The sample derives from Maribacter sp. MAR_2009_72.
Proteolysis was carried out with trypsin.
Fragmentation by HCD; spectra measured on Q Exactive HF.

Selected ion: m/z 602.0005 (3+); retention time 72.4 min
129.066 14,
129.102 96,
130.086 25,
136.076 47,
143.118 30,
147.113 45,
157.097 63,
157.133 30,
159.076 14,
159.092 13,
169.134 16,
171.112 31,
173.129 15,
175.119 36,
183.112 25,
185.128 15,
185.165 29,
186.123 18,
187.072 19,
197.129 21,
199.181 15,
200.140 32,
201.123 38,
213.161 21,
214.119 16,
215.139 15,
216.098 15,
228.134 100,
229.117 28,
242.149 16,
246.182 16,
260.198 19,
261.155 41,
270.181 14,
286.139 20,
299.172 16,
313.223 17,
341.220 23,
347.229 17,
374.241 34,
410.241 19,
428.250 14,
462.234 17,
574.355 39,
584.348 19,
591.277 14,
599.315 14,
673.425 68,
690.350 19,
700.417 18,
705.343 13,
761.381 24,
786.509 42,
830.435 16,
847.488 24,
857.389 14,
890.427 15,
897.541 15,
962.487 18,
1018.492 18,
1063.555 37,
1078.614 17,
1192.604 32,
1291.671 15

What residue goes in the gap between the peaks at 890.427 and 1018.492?
The gap equals 128.065 and corresponds to glutamine (Q), which has a residue mass of 128.059.

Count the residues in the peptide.
The peptide has 16 residues.

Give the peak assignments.
129.102,y1-H2O
130.086,y1-NH3
147.113,y1
159.076,a2
187.072,b2
246.182,y2
341.220,internal QLV
347.229,y3
410.241,b4-H2O
428.250,b4
462.234,internal KDFA
574.355,y5
673.425,y6
690.350,b6
761.381,b7
786.509,y7
890.427,b8
897.541,y8-NH3
1018.492,b9

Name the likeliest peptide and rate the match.
ADLKDFAEQLVNLTVK
Certainty: very strong

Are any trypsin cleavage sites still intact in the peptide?
Yes, 1: after K4.

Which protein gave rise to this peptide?
Large ribosomal subunit protein bL12 (rplL, A0A1H4J7L6, Maribacter dokdonensis), residues 2 to 17; it is shared, with other genes numbering 1.

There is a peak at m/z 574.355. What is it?
m/z 574.355 is labelled y5, which refers to the last 5 residues (NLTVK), charge 1+.